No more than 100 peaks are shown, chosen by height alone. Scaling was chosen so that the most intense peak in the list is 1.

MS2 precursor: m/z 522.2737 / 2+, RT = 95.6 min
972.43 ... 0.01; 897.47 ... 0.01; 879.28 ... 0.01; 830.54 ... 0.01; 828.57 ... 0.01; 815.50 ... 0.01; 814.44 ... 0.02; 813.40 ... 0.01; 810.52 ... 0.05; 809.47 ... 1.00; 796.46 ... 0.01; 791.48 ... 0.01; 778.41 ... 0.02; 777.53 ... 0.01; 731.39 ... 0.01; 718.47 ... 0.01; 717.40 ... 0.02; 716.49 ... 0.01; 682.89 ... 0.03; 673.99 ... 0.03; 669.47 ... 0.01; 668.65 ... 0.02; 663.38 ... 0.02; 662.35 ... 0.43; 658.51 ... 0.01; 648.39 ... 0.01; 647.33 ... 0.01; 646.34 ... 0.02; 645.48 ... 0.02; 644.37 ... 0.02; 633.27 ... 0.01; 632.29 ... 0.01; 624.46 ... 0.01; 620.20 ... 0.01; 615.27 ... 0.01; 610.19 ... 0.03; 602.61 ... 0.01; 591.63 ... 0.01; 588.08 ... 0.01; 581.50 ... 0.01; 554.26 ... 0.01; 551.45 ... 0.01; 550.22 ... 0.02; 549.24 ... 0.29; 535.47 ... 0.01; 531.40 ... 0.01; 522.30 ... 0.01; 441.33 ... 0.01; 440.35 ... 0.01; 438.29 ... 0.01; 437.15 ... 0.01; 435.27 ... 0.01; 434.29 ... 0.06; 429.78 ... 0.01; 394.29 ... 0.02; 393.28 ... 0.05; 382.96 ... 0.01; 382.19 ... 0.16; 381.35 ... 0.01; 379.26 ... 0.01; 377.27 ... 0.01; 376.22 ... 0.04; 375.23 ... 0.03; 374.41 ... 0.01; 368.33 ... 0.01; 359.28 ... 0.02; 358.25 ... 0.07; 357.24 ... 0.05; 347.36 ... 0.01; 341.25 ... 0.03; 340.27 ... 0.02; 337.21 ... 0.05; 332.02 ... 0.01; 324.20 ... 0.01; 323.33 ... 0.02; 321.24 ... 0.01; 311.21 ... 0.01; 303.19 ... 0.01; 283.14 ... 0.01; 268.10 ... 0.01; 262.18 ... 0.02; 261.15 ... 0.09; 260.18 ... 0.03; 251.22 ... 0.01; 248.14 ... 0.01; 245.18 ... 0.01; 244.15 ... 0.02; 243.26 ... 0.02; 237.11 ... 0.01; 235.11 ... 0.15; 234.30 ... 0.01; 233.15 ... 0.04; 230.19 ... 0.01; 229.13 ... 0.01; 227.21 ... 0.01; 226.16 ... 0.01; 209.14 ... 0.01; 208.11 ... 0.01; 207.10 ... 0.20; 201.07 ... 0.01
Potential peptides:
1) AYFLDSVTK (confidence 99%)
Monoisotopic mass: 1042.5335 Da
Matched intensity: 63%
Backbone bonds with an ion: 4 of 8
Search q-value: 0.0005
Protein: Chemotaxis protein (cheW, Q6MQA0)
Protein's organism: Bdellovibrio bacteriovorus
Measured neutral mass: 1042.533 Da
Order taken from the database: A1-Y2, S6-K9
Ions assigned: y4 (434.29), y5 (549.24), y6 (662.35), y7 (809.47), b2 (235.11), b3 (382.19), b5 (610.19), a2 (207.10), y4 M+1 (435.27), y5 M+1 (550.22), y6 M+1 (663.38), y7 M+1 (810.52)

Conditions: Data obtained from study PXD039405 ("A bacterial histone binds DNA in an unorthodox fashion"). The sample: organism: Bdellovibrio bacteriovorus; material: cells; extract: sucrose gradient top fraction (soluble cytosolic proteins); method: LTQ Orbitrap Velos, CID, 120 min stepped gradient. Peptides were generated by digestion with trypsin. Dissociation method: CID. Fragment m/z values are accurate only to about 0.5.